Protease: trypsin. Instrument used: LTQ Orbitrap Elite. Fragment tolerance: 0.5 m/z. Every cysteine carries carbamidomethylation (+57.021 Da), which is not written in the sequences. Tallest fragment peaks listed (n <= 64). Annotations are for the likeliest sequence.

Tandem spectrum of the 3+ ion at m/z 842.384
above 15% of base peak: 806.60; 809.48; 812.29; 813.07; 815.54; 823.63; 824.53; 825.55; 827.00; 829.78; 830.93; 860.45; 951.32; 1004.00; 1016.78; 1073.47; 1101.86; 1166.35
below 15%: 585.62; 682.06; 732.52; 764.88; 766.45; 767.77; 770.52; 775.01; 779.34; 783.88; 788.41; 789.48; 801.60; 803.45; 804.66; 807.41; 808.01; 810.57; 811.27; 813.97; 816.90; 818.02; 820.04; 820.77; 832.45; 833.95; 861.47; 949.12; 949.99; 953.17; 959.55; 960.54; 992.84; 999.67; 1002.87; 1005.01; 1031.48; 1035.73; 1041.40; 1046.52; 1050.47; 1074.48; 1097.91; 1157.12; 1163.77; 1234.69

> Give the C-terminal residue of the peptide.
Residue: arginine (R).

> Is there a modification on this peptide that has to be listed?
Negative.

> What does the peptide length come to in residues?
A total of 21 residues.

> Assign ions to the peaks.
682.06 -> y11²⁺, 732.52 -> y5, 783.88 -> b13²⁺, 788.41 -> b7, 803.45 -> y6, 824.53 -> b14-H2O²⁺, 860.45 -> y7, 861.47 -> y7 iso1, 951.32 -> y15²⁺, 959.55 -> y8, 1016.78 -> y16²⁺, 1101.86 -> y18²⁺, 1166.35 -> y19²⁺, 1234.69 -> y10 or y20²⁺

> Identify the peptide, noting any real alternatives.
GHEGIMYFVEKCDVGAENWQR [near certain]

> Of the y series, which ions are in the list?
y5, y6, y7, y8, y11, y15, y16, y18 and y19.

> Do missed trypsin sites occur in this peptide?
Yes, 1: after K11.